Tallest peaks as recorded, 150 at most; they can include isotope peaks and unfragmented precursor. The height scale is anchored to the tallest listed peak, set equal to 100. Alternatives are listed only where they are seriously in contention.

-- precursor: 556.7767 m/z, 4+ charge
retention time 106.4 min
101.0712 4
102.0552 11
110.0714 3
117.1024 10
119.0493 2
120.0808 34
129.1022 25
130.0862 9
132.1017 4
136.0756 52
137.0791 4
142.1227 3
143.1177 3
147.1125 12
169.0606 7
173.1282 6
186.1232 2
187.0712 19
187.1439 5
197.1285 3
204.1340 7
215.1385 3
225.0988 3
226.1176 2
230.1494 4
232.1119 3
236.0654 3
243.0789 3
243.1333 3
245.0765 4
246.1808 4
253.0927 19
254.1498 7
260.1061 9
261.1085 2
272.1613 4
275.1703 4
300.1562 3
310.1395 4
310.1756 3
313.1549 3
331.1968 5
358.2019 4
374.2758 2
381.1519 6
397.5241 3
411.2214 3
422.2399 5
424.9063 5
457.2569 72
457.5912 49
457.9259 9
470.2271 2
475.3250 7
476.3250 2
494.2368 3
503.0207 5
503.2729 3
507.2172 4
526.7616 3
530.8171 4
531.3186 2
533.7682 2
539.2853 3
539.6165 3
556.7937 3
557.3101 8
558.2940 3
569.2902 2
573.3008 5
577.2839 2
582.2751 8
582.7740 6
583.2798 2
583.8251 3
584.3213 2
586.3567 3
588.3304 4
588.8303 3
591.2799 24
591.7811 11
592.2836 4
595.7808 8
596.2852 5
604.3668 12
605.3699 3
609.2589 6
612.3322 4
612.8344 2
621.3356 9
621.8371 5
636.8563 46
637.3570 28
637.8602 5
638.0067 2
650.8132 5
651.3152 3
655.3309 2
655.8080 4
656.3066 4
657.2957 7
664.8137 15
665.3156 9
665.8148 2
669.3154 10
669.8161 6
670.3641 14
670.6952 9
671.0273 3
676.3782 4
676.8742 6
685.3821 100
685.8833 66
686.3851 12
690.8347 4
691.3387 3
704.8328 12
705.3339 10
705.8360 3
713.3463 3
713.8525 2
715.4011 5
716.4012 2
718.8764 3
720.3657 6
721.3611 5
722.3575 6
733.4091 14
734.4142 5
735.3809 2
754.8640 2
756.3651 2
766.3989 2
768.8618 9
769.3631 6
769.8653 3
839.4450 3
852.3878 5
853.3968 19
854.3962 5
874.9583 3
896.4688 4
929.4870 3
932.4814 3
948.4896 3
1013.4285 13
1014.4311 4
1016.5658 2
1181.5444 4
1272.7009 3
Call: DHQLDTRVSEFYEETKVK - 0.99
PTMs: none
Chemical formula: C97H150N26O34
Explained intensity: 30%
Cleavages seen: 13 of 17
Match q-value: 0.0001
Protein match: Probable bifunctional dTTP/UTP pyrophosphatase/methyltransferase protein (ASMTL, O95671)
Position in protein: 134-151
Protein's organism: Homo sapiens
Measured neutral mass: 2223.078 Da
Order taken from the database: D1-H2, T6-S9
Ion assignments: 101.07: Q immonium | 102.06: E immonium | 110.07: H immonium | 120.08: F immonium | 129.10: y1-H2O | 130.09: y1-NH3 | 136.08: Y immonium | 137.08: Y immonium isotope | 147.11: y1 | 225.10: a2 | 246.18: y2 | 253.09: b2 | 358.20: y6-H2O 2+ | 374.28: y3 | 381.15: b3 | 475.33: y4 | 476.33: y4 isotope | 494.24: b4 | 526.76: b9 2+ | 539.29: y13 3+ | 539.62: y13 3+ isotope | 582.28: b10-H2O 2+ | 582.77: b10-H2O 2+ isotope | 583.28: b10-H2O 2+ 2nd isotope | 586.36: y5-H2O | 591.28: b10 2+ | 591.78: b10 2+ isotope | 592.28: b10 2+ 2nd isotope | 604.37: y5 | 605.37: y5 isotope | 609.26: b5 | 655.81: b11-H2O 2+ | 656.31: b11-NH3 2+ | 664.81: b11 2+ | 665.32: b11 2+ isotope | 665.81: b11 2+ 2nd isotope | 715.40: y6-H2O | 716.40: y6-H2O isotope | 733.41: y6 | 734.41: y6 isotope | 896.47: y7 | 1181.54: b10
Another precursor seems to contribute: EGIPPDQQRLIFAGK [z=3] - 187.07: b2 | 204.13: y2 | 275.17: y3 | 300.16: b3 | 422.24: y4 | 1272.70: y11

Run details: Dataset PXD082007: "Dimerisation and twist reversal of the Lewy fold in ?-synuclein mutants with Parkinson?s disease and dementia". The sample was obtained from Homo sapiens. Recorded for this sample: material: brain; extract: sarkosyl-insoluble fraction; method: label-free LC-MS/MS, Q Exactive Plus. Proteins were cut into peptides with trypsin. Method used for fragmentation: HCD.